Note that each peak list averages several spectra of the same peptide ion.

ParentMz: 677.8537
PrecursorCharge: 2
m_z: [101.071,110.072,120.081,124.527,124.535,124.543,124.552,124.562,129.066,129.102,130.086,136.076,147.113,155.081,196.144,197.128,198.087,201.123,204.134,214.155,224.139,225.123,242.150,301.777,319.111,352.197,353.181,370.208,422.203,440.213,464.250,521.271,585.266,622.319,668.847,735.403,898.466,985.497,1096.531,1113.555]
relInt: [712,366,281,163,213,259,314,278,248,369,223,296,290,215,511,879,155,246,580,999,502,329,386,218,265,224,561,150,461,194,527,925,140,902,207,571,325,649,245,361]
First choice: QLQSYLTGPYGK [confident]
PTMs: none
Molecular formula: C62H95N15O19
Protein match: Putative transposon gamma-delta 80.3 kDa protein (tnpX, Q00042)
Organism: Escherichia coli
Fragment ions:
y1	147.113
y2	204.134
y4	464.250
y5	521.271
y6	622.319
y7	735.403
y8	898.466
y9	985.497
y10	1113.555
b2	242.150
b3	370.208
y1-H2O	129.102
y1-NH3	130.086
y10-NH3	1096.531
b2-H2O	224.139
b2-NH3	225.123
b3-H2O	352.197
b3-NH3	353.181
b4-NH3	440.213
a1	101.071
a2	214.155
prec-H2O^2	668.847
GP internal	155.081
immonium Y	136.076

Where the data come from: organism=Escherichia coli. Precursors were fragmented using HCD.